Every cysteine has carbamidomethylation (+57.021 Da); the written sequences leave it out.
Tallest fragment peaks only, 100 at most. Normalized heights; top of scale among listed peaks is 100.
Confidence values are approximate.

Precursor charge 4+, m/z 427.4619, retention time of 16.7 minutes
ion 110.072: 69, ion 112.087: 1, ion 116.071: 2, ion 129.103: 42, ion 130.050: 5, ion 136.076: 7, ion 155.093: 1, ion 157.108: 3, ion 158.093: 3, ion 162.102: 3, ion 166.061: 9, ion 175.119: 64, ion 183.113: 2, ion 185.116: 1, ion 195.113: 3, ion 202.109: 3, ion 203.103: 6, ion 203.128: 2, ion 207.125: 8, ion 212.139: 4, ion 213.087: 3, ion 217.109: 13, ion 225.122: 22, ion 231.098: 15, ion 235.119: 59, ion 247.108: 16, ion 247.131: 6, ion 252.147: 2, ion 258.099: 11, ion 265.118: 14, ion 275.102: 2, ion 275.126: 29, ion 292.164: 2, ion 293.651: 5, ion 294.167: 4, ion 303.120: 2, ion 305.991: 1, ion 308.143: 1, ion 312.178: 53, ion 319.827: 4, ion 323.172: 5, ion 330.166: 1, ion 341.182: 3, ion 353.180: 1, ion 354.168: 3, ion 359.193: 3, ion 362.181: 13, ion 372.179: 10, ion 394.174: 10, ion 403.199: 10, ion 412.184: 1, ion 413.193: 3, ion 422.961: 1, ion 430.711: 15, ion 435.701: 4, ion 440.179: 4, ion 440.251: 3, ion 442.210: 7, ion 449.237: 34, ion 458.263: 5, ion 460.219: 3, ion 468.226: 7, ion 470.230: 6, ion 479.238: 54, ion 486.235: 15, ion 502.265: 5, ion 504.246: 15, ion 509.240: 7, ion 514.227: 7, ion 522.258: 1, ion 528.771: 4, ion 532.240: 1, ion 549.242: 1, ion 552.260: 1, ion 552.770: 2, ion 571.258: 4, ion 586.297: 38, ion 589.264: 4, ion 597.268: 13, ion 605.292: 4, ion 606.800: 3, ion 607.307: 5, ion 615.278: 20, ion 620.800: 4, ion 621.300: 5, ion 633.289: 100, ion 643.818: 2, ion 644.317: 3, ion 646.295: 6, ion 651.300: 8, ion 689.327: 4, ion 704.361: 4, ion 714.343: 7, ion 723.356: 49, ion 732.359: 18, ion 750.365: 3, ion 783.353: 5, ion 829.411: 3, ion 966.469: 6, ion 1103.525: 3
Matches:
1) EYKTEVPHHHHHR, 0.99
Molecular formula: C75H107N27O20; Monoisotopic mass: 1705.8186 Da; Error: -0.0 ppm; Intensity explained: 75%; Protein's organism: Homo sapiens; Precursor neutral mass: 1705.818 Da; Order not shown by the fragments: E1-K3
Identified fragments: 110.07 immonium H | 112.09 immonium R-17 | 136.08 immonium Y | 157.11 y1-18 | 158.09 y1-17 | 175.12 y1 | 203.10 int(TE-28) | 207.13 int(PH-28) | 213.09 int(TE-18) | 225.12 y3(2+) | 231.10 int(TE) | 235.12 int(PH) | 247.13 int(HH-28) | 265.12 a2 | 275.10 b2-18 | 275.13 int(HH) | 292.16 int(YK) | 293.65 y4(2+) | 294.17 y2-18 | 312.18 y2 | 319.83 y7(3+) | 330.17 int(TEV) | 341.18 int(KTE-18) | 359.19 int(KTE) | 362.18 y5(2+) | 372.18 int(PHH) | 403.20 b3-18 | 412.18 int(HHH) | 422.96 p-18(4+) | 430.71 y6(2+) | 449.24 y3 | 458.26 int(KTEV) | 479.24 y7(2+) | 504.25 b4-18 | 509.24 int(PHHH) | 522.26 b4 | 528.77 y8(2+) | 549.24 int(HHHH) | 586.30 y4 | 620.80 b10-18(2+) | 621.30 b10-18(2+) isotope | 633.29 b5-18 | 643.82 y10(2+) | 644.32 y10(2+) isotope | 646.30 int(PHHHH) | 651.30 b5 | 689.33 b11-18(2+) | 723.36 y5 | 732.36 b6-18 | 750.37 b6 | 783.35 int(PHHHHH) | 829.41 b7-18 | 966.47 b8-18 | 1103.53 b9-18

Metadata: Biological source: Homo sapiens. Frag. method: HCD.